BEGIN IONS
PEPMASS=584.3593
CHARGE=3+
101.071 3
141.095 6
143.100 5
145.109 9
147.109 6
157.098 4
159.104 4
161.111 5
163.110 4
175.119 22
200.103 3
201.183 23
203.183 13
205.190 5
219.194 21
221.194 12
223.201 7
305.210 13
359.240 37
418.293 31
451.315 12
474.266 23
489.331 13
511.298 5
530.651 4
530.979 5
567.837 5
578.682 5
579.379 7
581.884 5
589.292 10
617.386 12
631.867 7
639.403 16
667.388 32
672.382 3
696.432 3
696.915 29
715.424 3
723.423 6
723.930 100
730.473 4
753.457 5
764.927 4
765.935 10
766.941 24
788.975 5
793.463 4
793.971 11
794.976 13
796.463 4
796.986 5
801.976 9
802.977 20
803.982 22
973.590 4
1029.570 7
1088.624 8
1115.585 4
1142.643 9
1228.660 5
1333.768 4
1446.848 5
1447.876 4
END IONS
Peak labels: 175.119 y1 +R | 359.240 y3 +LA | 474.266 y4 +D | 589.292 y5 +D | 511.298 y6++ +K(itraq8) | 567.837 y7++ +L | 631.867 y8++ +Q | 1333.768 y9 +A | 667.388 y9++ | 418.293 b1 +(itraq8)-L | 489.331 b2 +A | 617.386 b3 +Q | 730.473 b4 +L | 581.884 b5++ +K(itraq8) | 639.403 b6++ +D | 696.915 b7++ +D | 753.457 b8++ +L | 788.975 b9++ +A | 578.682 precursor-NH3+++ | 101.071 immonium Q | 305.210 whole tag
First choice: (itraq8)-LAQLK(itraq8)DDLAR
Match confidence: 0.99
Mods: an iTRAQ 8-plex tag on the N-terminus and an iTRAQ 8-plex tag on K5
Formula: C63[13C]14H135N21[15N]2O22
Precursor error: -0.1 ppm
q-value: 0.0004
Taxon: Phaeodactylum tricornutum
Observed mass: 1750.056 Da
Residues the ladder does not order: none

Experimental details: The biological material was derived from Phaeodactylum tricornutum. Conditions of this sample: material: cells. The protease used was trypsin. These spectra were measured on LTQ Orbitrap Velos.